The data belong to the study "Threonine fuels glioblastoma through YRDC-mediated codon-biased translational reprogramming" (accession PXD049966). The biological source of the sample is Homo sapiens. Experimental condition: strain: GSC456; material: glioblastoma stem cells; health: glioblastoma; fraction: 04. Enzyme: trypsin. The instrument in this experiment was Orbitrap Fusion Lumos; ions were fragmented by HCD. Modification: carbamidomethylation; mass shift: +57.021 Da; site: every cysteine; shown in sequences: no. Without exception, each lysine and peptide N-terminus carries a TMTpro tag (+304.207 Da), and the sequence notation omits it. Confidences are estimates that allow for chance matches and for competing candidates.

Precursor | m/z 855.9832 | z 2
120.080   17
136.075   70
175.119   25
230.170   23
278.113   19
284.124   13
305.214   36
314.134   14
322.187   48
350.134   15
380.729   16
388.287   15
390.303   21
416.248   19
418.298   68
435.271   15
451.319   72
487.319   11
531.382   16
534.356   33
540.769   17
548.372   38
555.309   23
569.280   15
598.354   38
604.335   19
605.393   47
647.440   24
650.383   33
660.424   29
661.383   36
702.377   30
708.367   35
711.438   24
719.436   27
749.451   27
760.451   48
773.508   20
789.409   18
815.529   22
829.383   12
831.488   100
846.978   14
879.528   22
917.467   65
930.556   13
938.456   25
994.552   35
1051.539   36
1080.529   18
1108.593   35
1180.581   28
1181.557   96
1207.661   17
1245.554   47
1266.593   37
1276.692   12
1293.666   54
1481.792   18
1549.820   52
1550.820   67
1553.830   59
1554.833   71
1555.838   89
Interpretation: LLEITEGSEFLR 0.99
Elemental formula: C71[13C]7H128N16[15N]2O24
Monoisotopic mass: 1709.9524 Da
Mass error: -0.3 ppm
What each peak is:
175.12	y1
435.27	y3
708.37	y6
938.46	y8
1051.54	y9
1180.58	y10
1293.67	y11
418.30	b1
531.38	b2
660.42	b3
773.51	b4
1276.69	b9
390.30	a1
846.98	precursor-H2O++
120.08	imm F
305.21	whole tag
Probable second peptide in the scan: LEGGVAYNVIPATM(ox)SASFDFR/3 at m/z 855.77, with y2 322.19, b4 661.38, b5 760.45, y7 829.38, b6 831.49, b7 994.55, b8 1108.59, b9 1207.66, y11 1245.55